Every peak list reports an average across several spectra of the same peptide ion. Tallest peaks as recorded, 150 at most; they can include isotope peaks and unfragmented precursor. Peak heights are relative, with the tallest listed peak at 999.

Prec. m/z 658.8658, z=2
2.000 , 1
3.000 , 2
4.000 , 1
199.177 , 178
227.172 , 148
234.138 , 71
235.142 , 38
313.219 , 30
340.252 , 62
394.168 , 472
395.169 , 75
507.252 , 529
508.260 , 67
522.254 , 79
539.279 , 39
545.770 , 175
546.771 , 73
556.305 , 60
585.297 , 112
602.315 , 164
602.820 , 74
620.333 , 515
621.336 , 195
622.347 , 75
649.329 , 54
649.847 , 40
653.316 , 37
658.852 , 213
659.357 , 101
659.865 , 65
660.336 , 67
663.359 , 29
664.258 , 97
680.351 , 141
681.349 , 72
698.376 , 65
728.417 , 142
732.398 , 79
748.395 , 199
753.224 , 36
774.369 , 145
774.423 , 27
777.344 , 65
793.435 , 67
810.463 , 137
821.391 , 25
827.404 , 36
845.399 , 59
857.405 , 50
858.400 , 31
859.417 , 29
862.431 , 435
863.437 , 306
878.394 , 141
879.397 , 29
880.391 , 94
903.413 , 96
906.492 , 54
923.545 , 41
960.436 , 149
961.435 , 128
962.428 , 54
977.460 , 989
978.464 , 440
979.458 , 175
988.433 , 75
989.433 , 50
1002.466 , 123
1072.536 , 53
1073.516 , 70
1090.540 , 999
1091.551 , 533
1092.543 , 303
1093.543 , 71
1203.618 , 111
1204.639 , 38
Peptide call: LLLDNQLLC[+57.0215]SK [confident, 99%]
Molecular formula: C57H101N15O18S; Calculated mass: 1315.7170 Da; Stretches of unproven order: S10-K11
Explained peaks: 199.177 -> a2; 227.172 -> b2; 234.138 -> y2; 340.252 -> b3; 394.168 -> y3; 395.169 -> y3 isotope; 507.252 -> y4; 508.260 -> y4 isotope; 545.770 -> y9++; 602.315 -> y10++; 602.820 -> y10++ isotope; 620.333 -> y5; 621.336 -> y5 isotope; 622.347 -> y5 2nd isotope; 649.847 -> precursor-H2O++; 658.852 -> precursor++; 659.357 -> precursor++ isotope; 659.865 -> precursor++ 2nd isotope; 680.351 -> b6-NH3; 681.349 -> b6-NH3 isotope; 748.395 -> y6; 793.435 -> b7-NH3; 810.463 -> b7; 845.399 -> y7-NH3; 862.431 -> y7; 863.437 -> y7 isotope; 923.545 -> b8; 960.436 -> y8-NH3; 961.435 -> y8-NH3 isotope; 962.428 -> y8-NH3 2nd isotope; 977.460 -> y8; 978.464 -> y8 isotope; 979.458 -> y8 2nd isotope; 1072.536 -> y9-H2O; 1073.516 -> y9-NH3; 1090.540 -> y9; 1091.551 -> y9 isotope; 1092.543 -> y9 2nd isotope; 1093.543 -> y9 3rd isotope; 1203.618 -> y10; 1204.639 -> y10 isotope

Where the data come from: Sample source (organism): Zea mays. Fragmentation was carried out by CID.